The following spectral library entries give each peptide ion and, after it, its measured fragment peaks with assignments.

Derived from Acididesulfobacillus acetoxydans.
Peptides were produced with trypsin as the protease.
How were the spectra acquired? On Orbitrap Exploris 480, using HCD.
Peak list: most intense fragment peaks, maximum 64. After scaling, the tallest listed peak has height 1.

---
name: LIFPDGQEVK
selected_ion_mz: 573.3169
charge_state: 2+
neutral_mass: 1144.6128
mz: [101.07,102.06,102.16,110.07,120.08,120.09,129.10,136.08,147.11,157.13,173.13,175.12,197.13,199.18,199.21,213.09,215.14,217.14,225.13,227.18,233.17,243.14,244.17,245.13,246.18,274.19,329.23,353.19,371.20,386.70,389.22,398.17,422.21,440.22,442.76,460.23,502.30,509.20,510.19,527.21,535.28,545.24,560.31,598.29,626.28,674.28,675.33,686.43,687.43,727.40,744.41,745.40,754.38,755.35,772.39,773.38,774.46,833.45,885.50,901.49,902.51,904.51,919.46,1032.55]
i: [0.14,0.03,0.03,0.03,0.42,0.02,0.12,0.03,0.08,0.03,0.02,0.08,0.05,0.87,0.03,0.03,0.09,0.04,0.03,0.57,0.05,0.02,0.03,0.03,0.07,0.22,0.03,0.04,0.02,0.49,0.02,0.06,0.03,0.02,0.03,0.30,0.05,0.02,0.02,0.11,0.02,0.03,0.23,0.03,0.09,0.06,0.21,0.03,0.06,0.02,0.05,0.05,0.03,0.02,1.00,0.25,0.22,0.05,0.04,0.04,0.07,0.02,0.66,0.04]
label: ["imm Q","imm E",null,null,"imm F",null,"y1-H2O",null,"y1",null,null,null,null,"a2",null,"int(PD)",null,"int(FP-CO)",null,"b2",null,null,null,"int(FP)","y2",null,null,null,null,"y7(2+)",null,"int(PDGQ)",null,null,null,"y8(2+)",null,null,null,"int(PDGQE)",null,null,"y5",null,"int(PDGQEV)",null,"y6",null,null,null,null,null,"b7-NH3",null,"y7",null,null,null,null,null,null,null,"y8","y9"]
Est. probability: 99%